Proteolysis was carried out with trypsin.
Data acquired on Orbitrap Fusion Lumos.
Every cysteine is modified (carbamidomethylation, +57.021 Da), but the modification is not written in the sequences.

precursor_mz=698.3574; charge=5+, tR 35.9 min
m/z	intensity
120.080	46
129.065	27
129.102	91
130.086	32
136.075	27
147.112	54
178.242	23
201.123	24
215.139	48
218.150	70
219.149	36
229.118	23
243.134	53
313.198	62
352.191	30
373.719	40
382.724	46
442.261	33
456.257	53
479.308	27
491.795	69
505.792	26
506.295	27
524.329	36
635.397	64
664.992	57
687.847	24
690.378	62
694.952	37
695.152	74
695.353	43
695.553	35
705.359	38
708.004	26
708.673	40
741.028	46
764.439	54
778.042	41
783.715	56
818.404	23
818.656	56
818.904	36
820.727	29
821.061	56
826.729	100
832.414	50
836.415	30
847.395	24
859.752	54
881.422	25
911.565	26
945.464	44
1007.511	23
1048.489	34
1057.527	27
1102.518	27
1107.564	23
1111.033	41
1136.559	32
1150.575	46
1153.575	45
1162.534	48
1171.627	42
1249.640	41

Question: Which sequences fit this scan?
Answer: GVRPPKEFVEQVESRPYDVLNSEEAREEAK
Reliability: 99%

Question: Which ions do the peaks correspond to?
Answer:
mz,ion
120.080,immonium F
129.102,a(2)
130.086,y(1)-NH3
136.075,immonium Y
147.112,y(1)
201.123,y(2)-NH3
218.150,y(2)
229.118,internal VE
313.198,b(3)
352.191,y(6)^2
373.719,b(7)-H2O^2
382.724,b(7)^2
456.257,b(8)^2
479.308,internal RPPK
505.792,b(9)^2
506.295,b(9)^2 isotope
635.397,b(6)
664.992,y(17)^3
687.847,y(12)^2
694.952,parent-NH3^5
695.152,parent-NH3^5 isotope
695.353,parent-NH3^5 2nd isotope
695.553,parent-NH3^5 3rd isotope
705.359,b(18)^3
708.004,y(18)^3
741.028,y(19)^3
764.439,b(7)
783.715,y(20)^3
826.729,y(21)^3
832.414,y(7)
859.752,y(22)^3
1048.489,y(9)
1057.527,b(18)^2
1102.518,y(19)-NH3^2
1111.033,y(19)^2
1162.534,y(10)

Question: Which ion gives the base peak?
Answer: The peak at m/z 826.729 is y(21)^3: the last 21 residues (EQVESRPYDVLNSEEAREEAK), charge 3+.

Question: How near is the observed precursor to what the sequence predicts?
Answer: Using the theoretical m/z of 698.3549, one obtains an error of +3.6 ppm.

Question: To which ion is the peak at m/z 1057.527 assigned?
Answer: The annotation at m/z 1057.527 is b(18)^2, which stands for the first 18 residues (GVRPPKEFVEQVESRPYD), charge 2+.